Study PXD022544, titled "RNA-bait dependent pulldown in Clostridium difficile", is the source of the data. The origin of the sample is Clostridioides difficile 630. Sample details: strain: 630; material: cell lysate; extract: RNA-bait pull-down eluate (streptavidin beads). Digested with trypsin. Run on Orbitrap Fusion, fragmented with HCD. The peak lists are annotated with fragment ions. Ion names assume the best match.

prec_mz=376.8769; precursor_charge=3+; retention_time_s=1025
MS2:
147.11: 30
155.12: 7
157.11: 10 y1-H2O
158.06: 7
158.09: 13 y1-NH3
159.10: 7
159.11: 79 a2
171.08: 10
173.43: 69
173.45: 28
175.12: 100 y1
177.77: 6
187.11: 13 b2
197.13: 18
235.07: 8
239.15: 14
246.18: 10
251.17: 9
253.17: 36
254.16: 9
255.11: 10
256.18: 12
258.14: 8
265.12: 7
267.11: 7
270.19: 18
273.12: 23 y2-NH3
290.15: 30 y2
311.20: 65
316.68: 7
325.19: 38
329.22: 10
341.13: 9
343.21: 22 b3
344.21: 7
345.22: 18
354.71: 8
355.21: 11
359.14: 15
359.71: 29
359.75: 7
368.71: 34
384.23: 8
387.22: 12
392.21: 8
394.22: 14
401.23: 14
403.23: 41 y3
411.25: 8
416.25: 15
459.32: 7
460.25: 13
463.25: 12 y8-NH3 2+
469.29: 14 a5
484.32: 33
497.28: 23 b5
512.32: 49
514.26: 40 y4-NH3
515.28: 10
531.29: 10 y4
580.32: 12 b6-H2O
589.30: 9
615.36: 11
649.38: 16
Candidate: SVRPGTQIDR (confidence 99%)
Mods: none
Molecular formula: C46H81N17O16
Precursor error: +3.7 ppm
Share of listed intensity explained: 35%
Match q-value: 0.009
Source protein: Nitrite and sulfite reductase subunit (CD630_17960, Q187A4)
Organism: Clostridioides difficile
Measured neutral mass: 1127.609 Da
Order not fixed by the main ion series: S1-V2, P4-G5